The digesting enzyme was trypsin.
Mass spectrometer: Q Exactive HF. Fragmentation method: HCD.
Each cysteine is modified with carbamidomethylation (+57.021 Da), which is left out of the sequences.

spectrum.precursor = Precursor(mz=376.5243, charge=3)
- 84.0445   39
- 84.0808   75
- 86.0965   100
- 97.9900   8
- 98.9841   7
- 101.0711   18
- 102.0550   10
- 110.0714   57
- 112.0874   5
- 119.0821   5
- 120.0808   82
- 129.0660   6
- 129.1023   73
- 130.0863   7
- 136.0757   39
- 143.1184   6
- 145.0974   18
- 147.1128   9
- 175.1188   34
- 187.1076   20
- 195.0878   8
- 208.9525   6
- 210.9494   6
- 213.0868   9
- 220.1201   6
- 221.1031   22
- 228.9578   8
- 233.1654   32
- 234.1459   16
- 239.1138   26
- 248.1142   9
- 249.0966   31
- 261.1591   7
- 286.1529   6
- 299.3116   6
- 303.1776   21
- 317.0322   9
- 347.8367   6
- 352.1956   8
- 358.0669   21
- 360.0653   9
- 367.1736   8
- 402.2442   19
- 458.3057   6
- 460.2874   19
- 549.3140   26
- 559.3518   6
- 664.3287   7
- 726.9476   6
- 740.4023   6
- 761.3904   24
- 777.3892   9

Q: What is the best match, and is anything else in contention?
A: TQHPDFVQR
Assignment confidence: 0.99

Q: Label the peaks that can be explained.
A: 84.0445 Q-NH3 immonium, 101.0711 Q immonium, 110.0714 H immonium, 112.0874 R-NH3 immonium, 120.0808 F immonium, 175.1188 y_1+, 213.0868 b_2-NH3+, 286.1529 y_2-NH3+, 303.1776 y_2+, 367.1736 b_3+, 402.2442 y_3+, 549.3140 y_4+, 664.3287 y_5+, 761.3904 y_6+

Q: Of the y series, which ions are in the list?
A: y1, y2, y3, y4, y5 and y6.

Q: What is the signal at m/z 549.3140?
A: What appears at m/z 549.3140 is y_4+, namely the last 4 residues (FVQR), charge 1+.

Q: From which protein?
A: Myosin-1 (myo-1, P02567), residues 718 to 726.

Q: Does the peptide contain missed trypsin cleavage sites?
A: None present.